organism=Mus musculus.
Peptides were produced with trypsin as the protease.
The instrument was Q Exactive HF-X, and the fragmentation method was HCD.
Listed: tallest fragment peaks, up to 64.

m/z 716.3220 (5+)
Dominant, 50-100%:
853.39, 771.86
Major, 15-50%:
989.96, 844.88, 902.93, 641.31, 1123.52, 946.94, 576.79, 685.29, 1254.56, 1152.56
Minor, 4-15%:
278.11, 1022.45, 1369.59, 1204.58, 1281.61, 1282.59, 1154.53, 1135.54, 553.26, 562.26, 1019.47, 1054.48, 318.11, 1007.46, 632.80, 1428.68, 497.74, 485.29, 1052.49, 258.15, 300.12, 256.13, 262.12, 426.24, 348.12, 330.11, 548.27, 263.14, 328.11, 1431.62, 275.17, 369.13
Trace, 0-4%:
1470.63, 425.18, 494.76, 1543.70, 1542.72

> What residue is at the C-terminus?
K = lysine.

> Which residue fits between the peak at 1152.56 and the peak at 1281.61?
The residue mass of glutamate (E) is 129.04, which matches the gap of 129.05.

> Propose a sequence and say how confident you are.
MGESSLRNFTMDTESSVYNFEGEDYREKQK
P(correct): 0.99

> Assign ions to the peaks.
  258.15 y2-NH3
  262.12 int(NF)
  263.14 int(VY)
  275.17 y2
  278.11 int(YN)
  318.11 b3
  330.11 int(TMD-H2O)
  348.12 int(TMD)
  425.18 int(YNF)
  426.24 y6++
  548.27 y8++
  553.26 b10-H2O++
  562.26 b10++
  576.79 y9++
  632.80 y10-NH3++
  641.31 y10++
  685.29 b12++
  771.86 y12++
  844.88 y13-NH3++
  853.39 y13++
  902.93 y14++
  989.96 y16++
  1054.48 y17++
  1123.52 b10
  1135.54 y9-NH3
  1152.56 y9
  1254.56 b11
  1281.61 y10
  1369.59 b12
  1428.68 y11
  1470.63 b13
  1542.72 y12
  1543.70 y25++